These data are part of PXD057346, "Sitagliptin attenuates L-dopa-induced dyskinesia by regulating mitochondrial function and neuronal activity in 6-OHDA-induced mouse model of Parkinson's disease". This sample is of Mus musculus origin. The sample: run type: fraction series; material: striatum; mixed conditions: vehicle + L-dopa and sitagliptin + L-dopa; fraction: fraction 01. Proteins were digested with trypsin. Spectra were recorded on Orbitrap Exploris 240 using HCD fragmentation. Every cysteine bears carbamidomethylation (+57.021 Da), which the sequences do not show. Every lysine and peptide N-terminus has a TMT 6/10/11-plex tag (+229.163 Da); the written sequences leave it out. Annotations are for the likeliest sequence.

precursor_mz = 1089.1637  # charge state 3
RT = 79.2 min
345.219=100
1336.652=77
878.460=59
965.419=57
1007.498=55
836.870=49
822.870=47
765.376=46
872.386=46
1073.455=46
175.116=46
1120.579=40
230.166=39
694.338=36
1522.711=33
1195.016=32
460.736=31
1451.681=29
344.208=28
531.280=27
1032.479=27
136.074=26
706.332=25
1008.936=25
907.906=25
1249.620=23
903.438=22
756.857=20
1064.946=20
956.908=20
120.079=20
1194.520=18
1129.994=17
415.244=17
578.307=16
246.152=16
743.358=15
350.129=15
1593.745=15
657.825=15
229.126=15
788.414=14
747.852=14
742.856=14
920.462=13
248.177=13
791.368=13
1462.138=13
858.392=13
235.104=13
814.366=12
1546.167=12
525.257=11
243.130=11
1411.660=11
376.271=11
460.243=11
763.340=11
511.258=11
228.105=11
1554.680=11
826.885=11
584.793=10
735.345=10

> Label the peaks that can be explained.
175.116: y1+ +R
246.152: y2+ +A
345.219: y3+ +V
460.243: y4+ +D
531.280: y5+ +A
694.338: y6+ +Y
765.376: y7+ +A
878.460: y8+ +L
1007.498: y9+ +E
1120.579: y10+ +I
1249.620: y11+ +E
1336.652: y12+ +S
1451.681: y13+ +D
1522.711: y14+ +A
1593.745: y15+ +A
344.208: b1+ +N
415.244: b2+ +A
578.307: b3+ +Y
920.462: b6+ +ARD
460.736: b6++
525.257: b7++ +E
1411.660: b10+ +FTN
706.332: b10++
756.857: b11++ +T
836.870: b12++ +C
872.386: b13++ +A
907.906: b14++ +A
965.419: b15++ +D
1008.936: b16++ +S
1073.455: b17++ +E
1129.994: b18++ +I
1194.520: b19++ +E
229.126: y2-NH3+
788.414: b5-NH3+
903.438: b6-NH3+
1032.479: b7-NH3+
747.852: b11-H2O++
956.908: b15-NH3++
1064.946: b17-NH3++
235.104: internal AY
243.130: internal EI
350.129: internal YAD
120.079: immonium F
136.074: immonium Y
230.166: whole tag
1195.016: b19++ M+1

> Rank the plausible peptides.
{"NAYARDEFTNTCAADSEIELAYADVAR": "confident, 99%"}